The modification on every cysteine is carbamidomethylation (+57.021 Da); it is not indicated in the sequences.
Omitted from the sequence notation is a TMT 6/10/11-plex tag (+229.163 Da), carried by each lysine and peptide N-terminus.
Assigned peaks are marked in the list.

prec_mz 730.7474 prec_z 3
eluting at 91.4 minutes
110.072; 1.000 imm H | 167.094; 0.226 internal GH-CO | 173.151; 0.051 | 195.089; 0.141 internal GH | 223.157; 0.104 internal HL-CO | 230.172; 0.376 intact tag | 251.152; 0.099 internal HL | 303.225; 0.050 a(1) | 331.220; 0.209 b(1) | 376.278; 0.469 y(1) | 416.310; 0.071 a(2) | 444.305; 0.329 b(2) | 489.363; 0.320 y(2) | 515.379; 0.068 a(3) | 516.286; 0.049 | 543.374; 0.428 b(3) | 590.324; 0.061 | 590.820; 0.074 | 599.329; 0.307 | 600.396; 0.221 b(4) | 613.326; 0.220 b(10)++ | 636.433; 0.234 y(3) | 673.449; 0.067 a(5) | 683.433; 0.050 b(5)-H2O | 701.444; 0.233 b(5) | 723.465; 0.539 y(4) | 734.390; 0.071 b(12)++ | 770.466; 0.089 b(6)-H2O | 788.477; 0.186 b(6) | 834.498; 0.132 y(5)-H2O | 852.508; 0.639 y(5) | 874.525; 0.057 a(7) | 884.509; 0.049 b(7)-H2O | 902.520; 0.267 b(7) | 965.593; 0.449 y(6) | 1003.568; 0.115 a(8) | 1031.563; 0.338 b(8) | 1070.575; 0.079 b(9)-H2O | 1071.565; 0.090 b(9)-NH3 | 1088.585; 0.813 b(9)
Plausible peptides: {"TLVGTSNEGHLESFLK": "confident, 99%"}
Modified residues: only the fixed ones
Molecular formula: C92[13C]8H162N22[15N]2O30
Monoisotopic mass: 2189.2098 Da
Source protein: Superfamily I DNA/RNA helicase (Dhaf_0634, B8FV53)
Residues: 657-672
Order not fixed by the main ion series: none

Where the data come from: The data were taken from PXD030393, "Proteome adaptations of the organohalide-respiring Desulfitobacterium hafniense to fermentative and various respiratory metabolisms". The sample was sourced from Desulfitobacterium hafniense DCB-2. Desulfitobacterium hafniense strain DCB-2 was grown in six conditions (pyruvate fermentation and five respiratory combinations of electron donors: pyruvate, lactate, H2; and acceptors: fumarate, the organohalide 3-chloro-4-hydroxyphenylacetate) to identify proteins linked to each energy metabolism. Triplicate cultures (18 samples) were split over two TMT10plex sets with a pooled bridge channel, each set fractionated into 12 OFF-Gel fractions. Sample details: strain: DCB-2; material: cells; extract: OFF-Gel peptide fraction; fraction: 05. Enzymatic digestion was performed using trypsin. MS instrument: Orbitrap Fusion Lumos | fragmentation: HCD.